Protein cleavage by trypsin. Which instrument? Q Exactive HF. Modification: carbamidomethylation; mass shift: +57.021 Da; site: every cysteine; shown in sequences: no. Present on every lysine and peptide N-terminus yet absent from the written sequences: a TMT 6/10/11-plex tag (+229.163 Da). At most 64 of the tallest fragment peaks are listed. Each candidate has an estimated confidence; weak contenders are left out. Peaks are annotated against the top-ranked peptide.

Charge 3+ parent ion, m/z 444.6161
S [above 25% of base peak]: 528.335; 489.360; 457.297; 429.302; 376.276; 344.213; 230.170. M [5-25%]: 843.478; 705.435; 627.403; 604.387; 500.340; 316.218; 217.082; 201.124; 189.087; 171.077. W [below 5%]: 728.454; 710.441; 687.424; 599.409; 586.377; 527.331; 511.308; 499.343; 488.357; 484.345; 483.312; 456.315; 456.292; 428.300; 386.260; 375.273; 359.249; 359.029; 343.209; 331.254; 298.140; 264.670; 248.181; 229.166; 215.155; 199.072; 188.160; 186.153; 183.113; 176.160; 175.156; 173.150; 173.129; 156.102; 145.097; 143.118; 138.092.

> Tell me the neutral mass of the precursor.
The calculation (m/z − 1.00728) × 3 returns 1330.826 Da.

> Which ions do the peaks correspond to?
{"376.276": "y1", "489.360": "y2", "604.387": "y3", "705.435": "y4", "344.213": "b1", "457.297": "b2", "528.335": "b3", "627.403": "b4", "728.454": "b5", "843.478": "b6", "359.249": "y1-17", "586.377": "y3-18", "687.424": "y4-18", "511.308": "b3-17", "710.441": "b5-18", "316.218": "a1", "429.302": "a2", "500.340": "a3", "599.409": "a4", "173.129": "int VT-28", "183.113": "int VT-18", "189.087": "int TD-28", "199.072": "int TD-18", "201.124": "int VT", "217.082": "int TD", "230.170": "tag ion"}

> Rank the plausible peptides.
NLAVTDIK
Estimated confidence: confident, 99%

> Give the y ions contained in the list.
y1, y2, y3 and y4.

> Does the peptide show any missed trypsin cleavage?
No missed cleavages.

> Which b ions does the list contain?
b1, b2, b3, b4, b5 and b6.